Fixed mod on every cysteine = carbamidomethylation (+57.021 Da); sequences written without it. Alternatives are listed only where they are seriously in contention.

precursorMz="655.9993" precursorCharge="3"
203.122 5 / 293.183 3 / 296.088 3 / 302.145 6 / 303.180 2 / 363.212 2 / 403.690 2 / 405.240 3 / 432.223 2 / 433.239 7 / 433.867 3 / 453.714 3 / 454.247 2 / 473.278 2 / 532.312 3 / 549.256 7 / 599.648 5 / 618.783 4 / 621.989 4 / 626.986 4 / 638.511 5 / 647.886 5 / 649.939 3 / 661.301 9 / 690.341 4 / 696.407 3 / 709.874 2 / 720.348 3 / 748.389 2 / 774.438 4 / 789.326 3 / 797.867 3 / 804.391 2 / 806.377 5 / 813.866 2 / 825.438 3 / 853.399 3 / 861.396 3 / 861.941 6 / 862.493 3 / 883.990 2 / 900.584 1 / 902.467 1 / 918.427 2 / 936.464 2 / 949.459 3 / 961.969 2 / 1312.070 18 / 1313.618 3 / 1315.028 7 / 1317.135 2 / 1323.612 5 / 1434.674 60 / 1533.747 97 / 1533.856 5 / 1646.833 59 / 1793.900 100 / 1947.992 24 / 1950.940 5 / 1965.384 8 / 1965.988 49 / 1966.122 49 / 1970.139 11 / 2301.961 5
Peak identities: 303.180 is y2 +QR, 432.223 is y3 +E, 806.377 is y5 +CK(+86.04), 403.690 is y5++, 549.256 is y7++ +YQ, 661.301 is y9++ +SH, 1434.674 is y10 +I, 1533.747 is y11 +V, 1646.833 is y12 +L, 1793.900 is y13 +F, 433.239 is b4, 532.312 is b5 +V, 302.145 is b3-H2O, 1965.988 is precursor
Proposed peptides:
* ATFLVISHYQCK(+86.04)EQR (0.85)
Precursor mass error: -0.9 ppm; Intensity explained: 61%; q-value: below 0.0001

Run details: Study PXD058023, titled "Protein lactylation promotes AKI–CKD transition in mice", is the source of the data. Organism of origin: Mus musculus. Sample details: material: kidney. Proteins were digested with trypsin. The data come from timsTOF Pro. These are deconvoluted peaks, so an ion of higher charge, the precursor included, can appear at its 1+ m/z.